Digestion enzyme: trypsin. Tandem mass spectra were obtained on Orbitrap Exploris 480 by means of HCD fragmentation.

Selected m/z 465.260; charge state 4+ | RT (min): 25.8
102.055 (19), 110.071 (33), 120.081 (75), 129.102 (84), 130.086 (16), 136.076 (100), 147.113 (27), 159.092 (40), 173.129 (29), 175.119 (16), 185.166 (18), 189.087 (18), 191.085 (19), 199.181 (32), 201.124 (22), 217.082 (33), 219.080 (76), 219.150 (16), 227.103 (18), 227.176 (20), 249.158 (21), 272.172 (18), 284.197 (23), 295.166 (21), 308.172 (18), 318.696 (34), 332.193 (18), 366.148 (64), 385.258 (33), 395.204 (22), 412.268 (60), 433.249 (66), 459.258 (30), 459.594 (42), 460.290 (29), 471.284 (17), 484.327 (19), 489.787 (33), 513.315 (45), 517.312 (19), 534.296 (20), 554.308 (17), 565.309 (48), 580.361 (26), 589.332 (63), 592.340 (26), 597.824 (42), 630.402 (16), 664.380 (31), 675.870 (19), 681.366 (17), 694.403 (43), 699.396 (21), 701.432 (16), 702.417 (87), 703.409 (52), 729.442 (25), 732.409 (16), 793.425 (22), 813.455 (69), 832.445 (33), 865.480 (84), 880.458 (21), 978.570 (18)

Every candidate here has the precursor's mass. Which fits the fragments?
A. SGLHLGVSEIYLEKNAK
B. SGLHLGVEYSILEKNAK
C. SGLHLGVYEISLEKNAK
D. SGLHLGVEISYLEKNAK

The answer is A, SGLHLGVSEIYLEKNAK.

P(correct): 0.99
Ion assignments: y(1) = 147.113, y(3) = 332.193, y(4) = 460.290, y(5) = 589.332, y(5)++ = 295.166, y(6) = 702.417, y(7) = 865.480, y(7)++ = 433.249, y(8) = 978.570, y(8)++ = 489.787, y(9)++ = 554.308, y(10)++ = 597.824, y(12)++ = 675.870, y(13)++ = 732.409, y(14)+++ = 534.296, b(4) = 395.204, b(6) = 565.309, b(7) = 664.380, b(9) = 880.458, y(1)-H2O = 129.102, y(1)-NH3 = 130.086, y(2)-NH3 = 201.124, int GLH = 308.172, E immonium = 102.055, H immonium = 110.071, Y immonium = 136.076
Probably mixed in: RLAAPANWQLPR (3+, m/z 464.94): y(1) = 175.119, y(2) = 272.172, y(3) = 385.258, b(4) = 412.268, y(4) = 513.315, b(6) = 580.361, b(7) = 694.403, y(5) = 699.396